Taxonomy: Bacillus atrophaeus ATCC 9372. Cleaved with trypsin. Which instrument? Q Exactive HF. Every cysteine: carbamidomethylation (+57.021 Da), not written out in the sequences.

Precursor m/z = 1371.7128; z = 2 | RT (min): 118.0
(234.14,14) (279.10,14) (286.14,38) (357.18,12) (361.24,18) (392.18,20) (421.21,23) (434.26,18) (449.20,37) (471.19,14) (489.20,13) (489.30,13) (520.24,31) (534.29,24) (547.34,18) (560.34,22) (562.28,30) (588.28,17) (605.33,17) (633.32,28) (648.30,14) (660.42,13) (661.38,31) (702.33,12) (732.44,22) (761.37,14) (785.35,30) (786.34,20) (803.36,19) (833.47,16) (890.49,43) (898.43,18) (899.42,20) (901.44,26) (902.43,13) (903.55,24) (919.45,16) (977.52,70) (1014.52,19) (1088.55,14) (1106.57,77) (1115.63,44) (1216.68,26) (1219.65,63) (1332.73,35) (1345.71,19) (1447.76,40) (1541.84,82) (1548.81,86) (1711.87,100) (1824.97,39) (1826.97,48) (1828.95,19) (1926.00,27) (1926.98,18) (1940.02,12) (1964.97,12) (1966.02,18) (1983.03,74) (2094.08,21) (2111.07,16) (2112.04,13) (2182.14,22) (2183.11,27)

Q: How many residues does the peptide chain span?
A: 26 amino acid residues.

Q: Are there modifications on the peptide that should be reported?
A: No, there is none to report.

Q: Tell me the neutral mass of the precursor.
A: Take the m/z, subtract 1.00728, multiply what remains by 2, and you get 2741.411 Da.

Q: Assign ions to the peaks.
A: [(234.14, "y2 +SK"), (434.26, "y4 +TV"), (547.34, "y5 +L"), (660.42, "y6 +I"), (903.55, "y9 +GSV"), (1115.63, "y11 +PD"), (1216.68, "y12 +T"), (1345.71, "y13 +E"), (1541.84, "y15 +PV"), (1826.97, "y18 +IGD"), (1940.02, "y19 +I"), (489.20, "b4"), (588.28, "b5 +V"), (803.36, "b7 +NT"), (471.19, "b4-H2O"), (785.35, "b7-H2O"), (786.34, "b7-NH3"), (898.43, "b8-H2O"), (899.42, "b8-NH3"), (286.14, "internal-IGD")]

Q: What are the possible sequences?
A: EMIDVNTIIGDPVETPDGSVILTVSK (99%)

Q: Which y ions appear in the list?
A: y2, y4, y5, y6, y9, y11, y12, y13, y15, y18 and y19.

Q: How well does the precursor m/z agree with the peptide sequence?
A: Using the theoretical m/z of 1371.7095, one obtains an error of +2.4 ppm.